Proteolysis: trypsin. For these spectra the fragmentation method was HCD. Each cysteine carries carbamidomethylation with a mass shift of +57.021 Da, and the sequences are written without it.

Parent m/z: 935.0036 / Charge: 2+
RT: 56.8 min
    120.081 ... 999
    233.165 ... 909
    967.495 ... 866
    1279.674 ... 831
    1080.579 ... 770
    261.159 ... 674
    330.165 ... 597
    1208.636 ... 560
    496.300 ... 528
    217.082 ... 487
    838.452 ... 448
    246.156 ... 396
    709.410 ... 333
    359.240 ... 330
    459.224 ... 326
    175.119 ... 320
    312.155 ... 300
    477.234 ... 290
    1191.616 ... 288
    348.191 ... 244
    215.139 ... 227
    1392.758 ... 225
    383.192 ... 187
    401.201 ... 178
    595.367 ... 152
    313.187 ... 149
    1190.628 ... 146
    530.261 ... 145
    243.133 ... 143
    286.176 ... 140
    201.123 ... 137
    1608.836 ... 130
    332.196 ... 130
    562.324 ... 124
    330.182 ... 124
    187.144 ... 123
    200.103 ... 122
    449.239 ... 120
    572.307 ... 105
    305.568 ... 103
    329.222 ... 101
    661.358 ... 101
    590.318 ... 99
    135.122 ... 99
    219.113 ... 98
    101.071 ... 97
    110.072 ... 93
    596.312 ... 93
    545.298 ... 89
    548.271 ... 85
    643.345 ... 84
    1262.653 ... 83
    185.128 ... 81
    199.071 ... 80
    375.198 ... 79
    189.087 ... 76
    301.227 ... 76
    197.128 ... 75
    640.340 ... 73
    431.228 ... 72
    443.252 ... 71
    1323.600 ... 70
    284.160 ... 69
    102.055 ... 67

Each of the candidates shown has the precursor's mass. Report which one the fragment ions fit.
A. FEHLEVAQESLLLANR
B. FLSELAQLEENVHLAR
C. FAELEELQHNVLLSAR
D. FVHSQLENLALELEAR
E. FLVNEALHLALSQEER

B.

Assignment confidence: 90%
Marked peaks: imm. Q at 101.071, imm. E at 102.055, imm. H at 110.072, imm. F at 120.081, y1+ at 175.119, LA internal at 185.128, SE-CO internal at 189.087, SE-H2O internal at 199.071, AQ internal at 200.103, LS internal at 201.123, EL-CO internal at 215.139, SE internal at 217.082, a2+ at 233.165, EL internal at 243.133, y2+ at 246.156, b2+ at 261.159, LSE-H2O internal at 312.155, LAQ internal at 313.187, LSE internal at 330.165, b3-H2O+ at 330.182, b3+ at 348.191, y3+ at 359.240, SELA internal at 401.201, LSEL internal at 443.252, a4+ at 449.239, b4-H2O+ at 459.224, b4+ at 477.234, y4+ at 496.300, a5+ at 562.324, b5-H2O+ at 572.307, b5+ at 590.318, y5+ at 595.367, y10-NH3++ at 596.312, y11++ at 640.340, b6-H2O+ at 643.345, b6+ at 661.358, y6+ at 709.410, y7+ at 838.452, y8+ at 967.495, y9+ at 1080.579, y10-H2O+ at 1190.628, y10-NH3+ at 1191.616, y10+ at 1208.636, y11-NH3+ at 1262.653, y11+ at 1279.674, y12+ at 1392.758, y14+ at 1608.836